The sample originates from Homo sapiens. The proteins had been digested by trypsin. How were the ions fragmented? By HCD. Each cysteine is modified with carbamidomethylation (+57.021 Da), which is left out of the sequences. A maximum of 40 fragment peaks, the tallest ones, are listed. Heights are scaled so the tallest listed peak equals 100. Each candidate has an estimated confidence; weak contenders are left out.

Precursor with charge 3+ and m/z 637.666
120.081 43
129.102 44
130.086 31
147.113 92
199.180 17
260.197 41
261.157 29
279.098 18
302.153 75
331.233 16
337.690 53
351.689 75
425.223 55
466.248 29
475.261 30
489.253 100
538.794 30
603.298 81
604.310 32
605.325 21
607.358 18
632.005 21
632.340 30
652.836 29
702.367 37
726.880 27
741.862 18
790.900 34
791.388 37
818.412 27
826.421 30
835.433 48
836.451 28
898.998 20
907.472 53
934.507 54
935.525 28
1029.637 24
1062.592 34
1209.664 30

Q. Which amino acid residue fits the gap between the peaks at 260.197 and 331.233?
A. The match is alanine (A): gap 71.036, residue mass 71.037.

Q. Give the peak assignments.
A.
y(1) +K 147.11
y(2) +L 260.20
y(3) +A 331.23
y(7) 835.43
y(8) +V 934.51
y(10)(2+) +FQ 605.33
y(15)(2+) 907.47
b(4) 466.25
b(5) +H 603.30
b(5)(2+) 302.15
b(6) +V 702.37
b(6)(2+) 351.69
b(7)(2+) +F 425.22
b(8)(2+) +Q 489.25
b(9)(2+) +V 538.79
b(11)(2+) +NN 652.84
y(1)-H2O 129.10
y(1)-NH3 130.09
y(7)-NH3 818.41
immonium F 120.08

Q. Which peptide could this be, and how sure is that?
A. PPRDHVFQVNNFEALK - 99%

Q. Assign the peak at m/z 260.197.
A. The ion at m/z 260.197 is y(2), corresponding to the last 2 residues (LK), charge 1+.

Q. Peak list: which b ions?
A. b4, b5, b6, b7, b8, b9 and b11.